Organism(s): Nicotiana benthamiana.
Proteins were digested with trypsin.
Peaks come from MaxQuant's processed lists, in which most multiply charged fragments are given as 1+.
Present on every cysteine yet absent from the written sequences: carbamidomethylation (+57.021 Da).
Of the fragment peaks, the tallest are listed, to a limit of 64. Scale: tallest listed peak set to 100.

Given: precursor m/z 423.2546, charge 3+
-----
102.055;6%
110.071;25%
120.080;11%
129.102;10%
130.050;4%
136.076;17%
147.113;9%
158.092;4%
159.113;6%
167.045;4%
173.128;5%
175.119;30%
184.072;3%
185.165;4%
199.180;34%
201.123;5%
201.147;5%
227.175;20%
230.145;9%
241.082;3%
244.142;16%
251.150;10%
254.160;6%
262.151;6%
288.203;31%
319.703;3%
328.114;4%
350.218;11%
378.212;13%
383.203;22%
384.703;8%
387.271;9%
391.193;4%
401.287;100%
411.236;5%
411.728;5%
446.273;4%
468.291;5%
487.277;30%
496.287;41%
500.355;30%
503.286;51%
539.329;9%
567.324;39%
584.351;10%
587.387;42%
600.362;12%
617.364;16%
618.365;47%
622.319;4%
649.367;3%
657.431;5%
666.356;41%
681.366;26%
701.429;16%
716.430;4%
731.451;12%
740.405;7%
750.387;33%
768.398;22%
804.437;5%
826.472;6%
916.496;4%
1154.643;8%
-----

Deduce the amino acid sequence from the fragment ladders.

The 3+ precursor ion, m/z 423.2546, has neutral mass 1266.742 Da.

With water plus a proton (19.018) as the starting point, the y ladder from the C-terminus reads:
y1 175.119: +156.101 = R
y2 288.203: +113.084 = L/I
y3 401.287: +113.084 = L/I
y4 500.355: +99.068 = V
y5 587.387: +87.032 = S
y6 701.429: +114.042 = N
Whole peptide (MH+) minus the last y ion: 566.32 = a gap that this step does not resolve

b ions, from the N-terminus, starting at a proton (1.007):
b2 254.160: +253.153 = possibly P + R (order not shown)
b3 383.203: +129.043 = E
b4 496.287: +113.084 = L/I
b5 567.324: +71.037 = A
b6 681.366: +114.042 = N
b7 768.398: +87.032 = S

What the steps support is {253.153}ELANSVLLR; they leave the rest open. Mass does not tell L from I, so L stands for either.

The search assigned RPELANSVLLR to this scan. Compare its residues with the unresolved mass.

RP accounts for the 253.153 gap (calc. 253.154).
The peptide's calculated mass is 1266.741 Da.

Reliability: 99%
Identified fragments:
175.12 → y1
288.20 → y2
401.29 → y3
201.15 → y3++
500.36 → y4
587.39 → y5
701.43 → y6
254.16 → b2
383.20 → b3
496.29 → b4
567.32 → b5
681.37 → b6
768.40 → b7
384.70 → b7++
158.09 → y1-NH3
750.39 → b7-H2O
468.29 → a4
539.33 → a5
740.41 → a7
199.18 → internal LL-CO
227.18 → internal LL
102.06 → immonium E